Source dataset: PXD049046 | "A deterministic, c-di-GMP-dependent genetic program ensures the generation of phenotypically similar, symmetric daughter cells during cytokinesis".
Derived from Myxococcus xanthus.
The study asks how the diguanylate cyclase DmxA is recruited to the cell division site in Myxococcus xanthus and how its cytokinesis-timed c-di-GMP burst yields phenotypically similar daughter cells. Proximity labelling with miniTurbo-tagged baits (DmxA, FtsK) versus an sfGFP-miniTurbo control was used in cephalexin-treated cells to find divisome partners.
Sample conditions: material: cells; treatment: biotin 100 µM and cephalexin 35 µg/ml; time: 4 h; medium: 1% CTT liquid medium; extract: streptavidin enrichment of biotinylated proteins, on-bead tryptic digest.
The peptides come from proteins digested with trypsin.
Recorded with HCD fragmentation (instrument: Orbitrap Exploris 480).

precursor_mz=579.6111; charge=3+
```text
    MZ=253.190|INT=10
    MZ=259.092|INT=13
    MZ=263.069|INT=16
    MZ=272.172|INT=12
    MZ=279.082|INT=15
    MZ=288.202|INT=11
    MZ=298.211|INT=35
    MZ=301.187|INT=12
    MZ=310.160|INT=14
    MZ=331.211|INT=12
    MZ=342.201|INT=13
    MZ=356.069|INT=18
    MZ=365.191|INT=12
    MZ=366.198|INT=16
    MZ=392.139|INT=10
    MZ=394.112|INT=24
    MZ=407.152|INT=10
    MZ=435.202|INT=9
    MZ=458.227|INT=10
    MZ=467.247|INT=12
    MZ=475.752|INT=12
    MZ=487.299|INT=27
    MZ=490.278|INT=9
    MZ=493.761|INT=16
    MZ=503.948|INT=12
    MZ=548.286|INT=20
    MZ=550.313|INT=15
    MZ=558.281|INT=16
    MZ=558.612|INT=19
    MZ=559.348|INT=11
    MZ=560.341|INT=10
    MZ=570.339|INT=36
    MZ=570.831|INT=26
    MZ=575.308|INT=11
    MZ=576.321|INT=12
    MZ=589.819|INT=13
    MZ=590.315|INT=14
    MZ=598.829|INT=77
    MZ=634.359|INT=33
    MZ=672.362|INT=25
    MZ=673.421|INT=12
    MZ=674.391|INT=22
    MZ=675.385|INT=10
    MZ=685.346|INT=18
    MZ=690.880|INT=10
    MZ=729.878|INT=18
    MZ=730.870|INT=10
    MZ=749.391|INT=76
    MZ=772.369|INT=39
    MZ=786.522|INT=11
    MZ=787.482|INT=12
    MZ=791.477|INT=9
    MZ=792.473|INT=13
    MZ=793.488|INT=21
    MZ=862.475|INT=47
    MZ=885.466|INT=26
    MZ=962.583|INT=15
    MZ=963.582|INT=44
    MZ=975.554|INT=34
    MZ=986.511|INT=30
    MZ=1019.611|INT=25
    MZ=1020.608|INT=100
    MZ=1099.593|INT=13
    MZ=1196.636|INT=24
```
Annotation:
435.202	y_3+ +MER
548.286	y_4+ +L
685.346	y_5+ +H
772.369	y_6+ +S
885.466	y_7+ +L
986.511	y_8+ +T
493.761	y_8++
1099.593	y_9+ +L
1196.636	y_10+ +P
598.829	y_10++
672.362	y_11++ +F
729.878	y_12++ +D
279.082	b_2+ +MM(+15.99)
394.112	b_3+ +D
589.819	y_10-H2O++
590.315	y_10-NH3++
558.281	prec-CH4SO+++
558.612	prec-CH4SO+++ iso1
Possible sequences:
* MM(+15.99)DFPLTLSHLMER (60%)
* M(+15.99)MDFPLTLSHLMER (35%)
Observed mass: 1735.811 Da